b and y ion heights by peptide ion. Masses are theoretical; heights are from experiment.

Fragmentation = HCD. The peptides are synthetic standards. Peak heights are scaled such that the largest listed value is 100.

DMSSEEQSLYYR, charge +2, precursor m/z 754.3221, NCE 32
175.119 35 y1
247.075 79 b2
334.107 22 b3
338.182 47 y2
421.139 3 b4
501.246 73 y3
550.181 5 b5
614.330 32 y4
679.224 4 b6
701.362 90 y5
807.283 1 b7
829.420 77 y6
894.315 1 b8
958.463 97 y7
1087.505 56 y8
1174.537 78 y9
1261.570 100 y10

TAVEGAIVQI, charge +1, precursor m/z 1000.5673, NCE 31
173.092 9 b2
260.160 17 y2
272.160 11 b3
359.229 6 y3
401.203 14 b4
458.225 11 b5
472.313 2 y4
529.262 100 b6
642.346 54 b7
741.414 14 b8
869.473 3 b9

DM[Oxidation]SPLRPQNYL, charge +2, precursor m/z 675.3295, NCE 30
132.102 9 y1
263.070 100 b2
295.165 35 y2
350.102 41 b3
409.208 4 y3
447.154 2 b4
471.229 7 b8 2+
500.782 7 y8 2+
528.251 26 b9 2+
544.298 2 y9 2+
560.238 3 b5
609.782 25 b10 2+
634.320 27 y5
716.340 60 b6
790.421 16 y6
903.505 5 y7
941.451 18 b8
1000.557 68 y8
1055.494 39 b9
1087.589 54 y9
1218.557 5 b10

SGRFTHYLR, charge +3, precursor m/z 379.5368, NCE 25
145.061 1 b2
175.119 14 y1
226.137 2 y3 2+
275.143 1 b5 2+
288.203 29 y2
294.666 22 y4 2+
301.162 4 b3
343.672 30 b6 2+
345.190 2 y5 2+
418.724 3 y6 2+
425.204 6 b7 2+
448.230 4 b4
451.266 100 y3
525.286 9 y8 2+
549.278 21 b5
588.325 13 y4
686.337 9 b6

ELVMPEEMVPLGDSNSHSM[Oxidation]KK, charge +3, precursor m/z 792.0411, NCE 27
147.113 4 y1
243.134 37 b2
342.202 35 b3
467.724 2 y8 2+
473.243 4 b4
509.275 2 y4
658.817 22 y12 2+
708.351 7 y13 2+
773.871 5 y14 2+
838.393 9 y15 2+
902.914 7 y16 2+
933.424 1 b17 2+
934.441 5 y8
951.440 100 y17 2+
959.421 3 b8
1016.960 25 y18 2+
1049.468 2 y9
1066.495 10 y19 2+
1106.490 6 y10
1219.574 2 y11
1316.626 48 y12
1415.695 4 y13

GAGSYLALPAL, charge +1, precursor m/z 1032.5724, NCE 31
203.139 6 y2
273.119 11 b4
300.192 100 y3
413.276 47 y4
436.183 15 b5
549.267 35 b6
620.304 81 b7
733.388 32 b8
830.441 4 b9
901.478 4 b10

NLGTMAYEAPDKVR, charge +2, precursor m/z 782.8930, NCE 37
175.119 50 y1
228.134 97 b2
274.187 8 y2
285.156 24 b3
386.203 14 b4
402.282 88 y3
517.309 6 y4
614.362 61 y5
685.399 90 y6
814.442 69 y7
977.505 94 y8
1048.542 100 y9
1179.583 56 y10
1280.630 22 y11
1337.652 65 y12

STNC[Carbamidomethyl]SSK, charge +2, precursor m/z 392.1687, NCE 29
147.113 11 y1
189.087 28 b2
234.145 17 y2
298.129 3 y5 2+
321.177 25 y3
348.653 5 y6 2+
481.208 36 y4
595.250 100 y5
696.298 19 y6

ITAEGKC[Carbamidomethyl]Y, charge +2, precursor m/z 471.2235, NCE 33
182.081 9 y1
215.139 72 b2
342.112 100 y2
364.158 6 y6 2+
470.207 38 y3
527.228 92 y4
656.271 59 y5
727.308 95 y6
760.366 3 b7
828.356 78 y7

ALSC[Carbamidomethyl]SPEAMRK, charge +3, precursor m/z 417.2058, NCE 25
147.113 2 y1
185.128 15 b2
253.149 2 y4 2+
303.214 1 y2
366.197 9 y6 2+
409.713 13 y7 2+
434.254 2 y3
489.728 13 y8 2+
505.292 7 y4
533.244 100 y9 2+
589.786 9 y10 2+
634.334 3 y5
731.387 23 y6
818.419 16 y7

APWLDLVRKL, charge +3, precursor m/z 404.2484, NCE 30
132.102 5 y1
169.097 16 b2
258.187 6 y4 2+
260.197 5 y2
314.729 42 y5 2+
355.176 4 b3
372.242 16 y6 2+
416.298 24 y3
428.784 41 y7 2+
468.261 1 b4
515.366 43 y4
521.824 49 y8 2+
570.350 18 y9 2+
583.287 4 b5
628.450 34 y5
743.477 100 y6
856.561 49 y7
1042.641 11 y8

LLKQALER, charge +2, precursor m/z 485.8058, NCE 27
175.119 9 y1
227.175 13 b2
304.162 3 y2
355.270 4 b3
372.722 100 y6 2+
417.246 6 y3
429.264 38 y7 2+
483.329 10 b4
488.283 30 y4
616.341 80 y5
744.436 72 y6
796.493 1 b7
857.520 7 y7

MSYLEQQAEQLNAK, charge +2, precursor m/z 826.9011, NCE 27
147.113 10 y1
218.150 17 y2
219.080 14 b2
332.193 36 y3
382.143 56 b3
445.277 27 y4
495.227 18 b4
515.270 4 y9 2+
573.336 25 y5
579.791 2 y10 2+
624.270 14 b5
636.333 8 y11 2+
702.378 38 y6
717.865 15 y12 2+
752.328 9 b6
761.381 3 y13 2+
773.415 67 y7
880.387 9 b7
901.474 53 y8
951.424 7 b8
1029.532 69 y9
1080.467 3 b9
1158.575 100 y10
1208.525 3 b10
1271.659 39 y11
1321.609 6 b11
1434.722 10 y12
1506.689 3 b13
1521.754 5 y13

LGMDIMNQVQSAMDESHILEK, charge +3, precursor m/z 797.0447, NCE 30
147.113 29 y1
171.113 31 b2
276.155 18 y2
302.153 11 b3
389.239 45 y3
417.180 100 b4
530.264 28 b5
551.266 15 y9 2+
630.300 14 y11 2+
639.382 23 y5
661.305 12 b6
694.330 11 y12 2+
726.414 29 y6
743.864 20 y13 2+
775.348 4 b7
807.893 11 y14 2+
855.457 29 y7
864.915 34 y15 2+
903.406 18 b8
930.435 63 y16 2+
970.484 61 y8
986.977 17 y17 2+
1002.475 14 b9
1044.490 28 y18 2+
1101.525 66 y9
1130.533 5 b10
1138.521 20 y20 2+
1172.562 43 y10
1259.594 88 y11
1387.652 46 y12
1486.721 20 y13